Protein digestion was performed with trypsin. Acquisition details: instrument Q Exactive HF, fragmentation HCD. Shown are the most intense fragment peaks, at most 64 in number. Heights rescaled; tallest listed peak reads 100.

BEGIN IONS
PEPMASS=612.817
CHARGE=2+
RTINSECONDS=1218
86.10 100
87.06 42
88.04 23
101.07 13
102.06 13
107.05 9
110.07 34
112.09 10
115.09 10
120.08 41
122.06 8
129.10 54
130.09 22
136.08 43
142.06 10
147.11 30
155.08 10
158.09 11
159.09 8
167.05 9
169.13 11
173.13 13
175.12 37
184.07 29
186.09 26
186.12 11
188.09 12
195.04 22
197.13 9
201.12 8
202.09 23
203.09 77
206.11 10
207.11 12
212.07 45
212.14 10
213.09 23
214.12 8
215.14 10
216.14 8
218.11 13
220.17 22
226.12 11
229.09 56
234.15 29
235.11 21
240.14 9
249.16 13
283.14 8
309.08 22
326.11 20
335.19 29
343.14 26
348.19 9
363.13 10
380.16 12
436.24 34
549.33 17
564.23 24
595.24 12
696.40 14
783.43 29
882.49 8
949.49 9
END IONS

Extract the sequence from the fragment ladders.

For precursor m/z 612.817 and charge 2+: neutral mass 1223.619 Da.

From the C-terminus, the y series, with water plus one proton (19.018) as its origin:
y1 147.11: +128.09 = K
y2 234.15: +87.04 = S
y3 335.19: +101.04 = T
y4 436.24: +101.05 = T
y5 549.33: +113.09 = L/I
y6 696.40: +147.07 = F
y7 783.43: +87.03 = S
y8 882.49: +99.06 = V
Going from the last y ion to the whole peptide (MH+): 342.14 = an open gap

b series read N-terminus first; origin at a proton (1.007):
b2 229.09: +228.08 = a gap (could be M + P, or N + N, in either order)
b3 343.14: +114.05 = N

These singly charged ions give only part of the sequence: {228.08}NVSFLTTSK. I and L are not distinguished.

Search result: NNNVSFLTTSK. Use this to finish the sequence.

The gap of 228.08 is NN, calculated 228.086.
Its calculated mass is 1223.615 Da, and the precursor gives 1223.619.

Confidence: 0.99
Marked peaks: 86.10 [L/I immonium]; 229.09 [b2]; 129.10 [y1-H2O]; 212.07 [b2-NH3]; 87.06 [a1]; 120.08 [F immonium]; 436.24 [y4]; 147.11 [y1]; 335.19 [y3]; 783.43 [y7]; 234.15 [y2]; 343.14 [b3]; 130.09 [y1-NH3]; 235.11 [int(SF)]; 326.11 [b3-NH3]; 549.33 [y5]; 696.40 [y6]; 207.11 [int(SF-CO)]; 186.12 [int(NV-CO)]; 215.14 [int(LT)]; 197.13 [int(LT-H2O)]; 348.19 [int(SFL)]; 214.12 [int(NV)]; 882.49 [y8]; 216.14 [y2-H2O]